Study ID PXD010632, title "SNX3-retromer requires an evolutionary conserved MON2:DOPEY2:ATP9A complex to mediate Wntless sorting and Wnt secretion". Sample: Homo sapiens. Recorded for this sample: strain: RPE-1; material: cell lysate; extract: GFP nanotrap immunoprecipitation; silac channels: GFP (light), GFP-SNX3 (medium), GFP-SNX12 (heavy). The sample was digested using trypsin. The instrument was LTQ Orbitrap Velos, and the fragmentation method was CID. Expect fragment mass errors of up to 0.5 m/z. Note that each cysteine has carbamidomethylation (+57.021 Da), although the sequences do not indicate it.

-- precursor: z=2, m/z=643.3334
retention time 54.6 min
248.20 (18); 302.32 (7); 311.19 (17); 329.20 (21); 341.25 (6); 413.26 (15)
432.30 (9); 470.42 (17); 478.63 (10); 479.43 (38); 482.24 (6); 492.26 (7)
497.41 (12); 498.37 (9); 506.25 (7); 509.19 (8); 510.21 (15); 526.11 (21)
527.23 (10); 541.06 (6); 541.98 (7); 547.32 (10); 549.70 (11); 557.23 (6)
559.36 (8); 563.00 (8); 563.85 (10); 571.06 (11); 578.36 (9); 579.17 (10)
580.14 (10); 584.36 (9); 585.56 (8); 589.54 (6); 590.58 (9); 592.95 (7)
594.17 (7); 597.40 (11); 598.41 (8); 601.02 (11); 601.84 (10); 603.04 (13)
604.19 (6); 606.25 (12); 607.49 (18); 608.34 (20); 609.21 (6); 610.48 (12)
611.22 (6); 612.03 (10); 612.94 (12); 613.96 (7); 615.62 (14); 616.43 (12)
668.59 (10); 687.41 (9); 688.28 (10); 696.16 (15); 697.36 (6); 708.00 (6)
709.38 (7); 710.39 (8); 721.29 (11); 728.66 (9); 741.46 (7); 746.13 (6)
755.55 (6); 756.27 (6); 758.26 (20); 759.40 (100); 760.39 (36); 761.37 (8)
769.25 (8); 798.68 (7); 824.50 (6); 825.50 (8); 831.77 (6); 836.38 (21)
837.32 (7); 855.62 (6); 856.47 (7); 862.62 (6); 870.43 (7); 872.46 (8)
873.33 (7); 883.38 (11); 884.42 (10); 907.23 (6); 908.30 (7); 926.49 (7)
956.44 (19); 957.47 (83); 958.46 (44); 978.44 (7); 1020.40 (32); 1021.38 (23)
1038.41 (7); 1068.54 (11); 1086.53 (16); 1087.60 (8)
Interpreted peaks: 248.20 -> y2 +PK[+4.0251]; 432.30 -> y4 +AL; 547.32 -> y5 +D; 759.40 -> y7 +PD; 957.47 -> y9 +PT; 479.43 -> y9^2; 1086.53 -> y10 +E; 329.20 -> b3 +QAE; 527.23 -> b5 +PT; 1038.41 -> b10; 741.46 -> y7-H2O; 1068.54 -> y10-H2O; 311.19 -> b3-H2O; 509.19 -> b5-H2O; 510.21 -> b5-NH3; 606.25 -> b6-H2O; 721.29 -> b7-H2O; 836.38 -> b8-H2O; 908.30 -> b9-NH3; 1020.40 -> b10-H2O; 760.39 -> y7+i; 958.46 -> y9+i; 1021.38 -> b10-H2O+i; 1087.60 -> y10+i
Putative peptide: QAEPTPDDALPK[+4.0251]
Est. probability: 0.99
Molecular formula: C55H84[2H]4N14O21 | Calculated mass: 1284.6500 Da | Mass error: +1.8 ppm | Share of listed intensity explained: 44% | Backbone bonds with an ion: 6 of 11 | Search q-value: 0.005 | Taxon: Homo sapiens | Residues the ladder does not order: Q1-A2, P4-T5, P6-D7, A9-L10, P11-K12